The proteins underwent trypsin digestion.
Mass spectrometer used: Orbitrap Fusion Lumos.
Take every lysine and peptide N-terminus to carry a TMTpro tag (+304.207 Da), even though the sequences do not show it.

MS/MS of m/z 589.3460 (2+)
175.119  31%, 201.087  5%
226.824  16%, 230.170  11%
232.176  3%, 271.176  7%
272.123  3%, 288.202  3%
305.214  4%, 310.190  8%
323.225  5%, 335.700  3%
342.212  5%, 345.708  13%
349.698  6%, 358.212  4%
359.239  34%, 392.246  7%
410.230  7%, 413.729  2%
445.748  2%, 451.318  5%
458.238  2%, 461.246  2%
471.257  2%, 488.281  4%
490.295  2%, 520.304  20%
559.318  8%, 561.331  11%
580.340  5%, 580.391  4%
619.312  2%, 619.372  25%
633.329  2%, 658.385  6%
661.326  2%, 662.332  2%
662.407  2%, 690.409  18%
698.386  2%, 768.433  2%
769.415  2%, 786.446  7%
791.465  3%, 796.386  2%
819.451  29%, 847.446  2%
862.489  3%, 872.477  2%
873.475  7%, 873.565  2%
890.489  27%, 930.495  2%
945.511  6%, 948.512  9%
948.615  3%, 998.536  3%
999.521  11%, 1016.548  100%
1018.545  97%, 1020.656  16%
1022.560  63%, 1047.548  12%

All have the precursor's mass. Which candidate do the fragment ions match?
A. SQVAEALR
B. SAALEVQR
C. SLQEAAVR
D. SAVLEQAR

The answer is A.

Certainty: 99%
Ion assignments:
- y1, 175.119
- y2-17, 271.176
- internal-AEA, 272.123
- y2, 288.202
- tag ion, 305.214
- y3-17, 342.212
- y3, 359.239
- b1, 392.246
- y4-17, 471.257
- y4, 488.281
- b2, 520.304
- y5, 559.318
- precursor-18^2, 580.340
- b3, 619.372
- y6, 658.385
- b4, 690.409
- y7-18, 768.433
- y7-17, 769.415
- y7, 786.446
- b5, 819.451
- a6, 862.489
- b6-18, 872.477
- b6, 890.489